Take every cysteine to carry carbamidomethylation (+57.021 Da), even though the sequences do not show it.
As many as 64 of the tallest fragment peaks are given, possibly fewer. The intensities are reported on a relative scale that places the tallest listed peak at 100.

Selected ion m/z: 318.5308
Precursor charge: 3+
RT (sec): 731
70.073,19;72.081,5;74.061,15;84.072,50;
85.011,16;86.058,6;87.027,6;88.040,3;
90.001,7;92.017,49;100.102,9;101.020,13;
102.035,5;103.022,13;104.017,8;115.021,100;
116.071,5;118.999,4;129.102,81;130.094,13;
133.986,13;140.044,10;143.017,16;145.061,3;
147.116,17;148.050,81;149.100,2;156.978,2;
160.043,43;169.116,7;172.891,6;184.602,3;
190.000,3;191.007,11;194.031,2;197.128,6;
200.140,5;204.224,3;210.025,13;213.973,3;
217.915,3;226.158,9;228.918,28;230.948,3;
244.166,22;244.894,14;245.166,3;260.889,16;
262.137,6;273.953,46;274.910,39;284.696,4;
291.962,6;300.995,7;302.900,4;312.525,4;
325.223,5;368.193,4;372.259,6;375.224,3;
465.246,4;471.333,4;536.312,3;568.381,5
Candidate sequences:
#1 EGAKPVKPK 0.90
PTMs: none | Molecular formula: C43H76N12O12 | Monoisotopic mass: 952.5706 Da | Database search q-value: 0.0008 | From protein: Endolytic murein transglycosylase (mltG, A0A0H2UQS8) | Location: 171-179 | Species: Streptococcus pneumoniae
Fragment ions:
| m/z | ion |
|---|---|
| 72.081 | immonium V |
| 74.061 | y1++ |
| 129.102 | y1-H2O |
| 147.116 | y1 |
| 184.602 | b4-H2O++ |
| 226.158 | y2-H2O |
| 244.166 | y2 |
| 284.696 | y5++ |
| 312.525 | precursor-H2O+++ |
| 368.193 | b4-H2O |
| 372.259 | y3 |
| 465.246 | b5-H2O |
| 471.333 | y4 |
| 568.381 | y5 |

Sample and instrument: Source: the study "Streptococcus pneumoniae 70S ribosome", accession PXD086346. This one is from Streptococcus pneumoniae TIGR4. Conditions of this sample: strain: TIGR4; material: purified 70S ribosome; genotype: wild type; extract: in-gel trypsin digest, three gel slices. Enzyme used for proteolysis: trypsin. The data come from Q Exactive HF.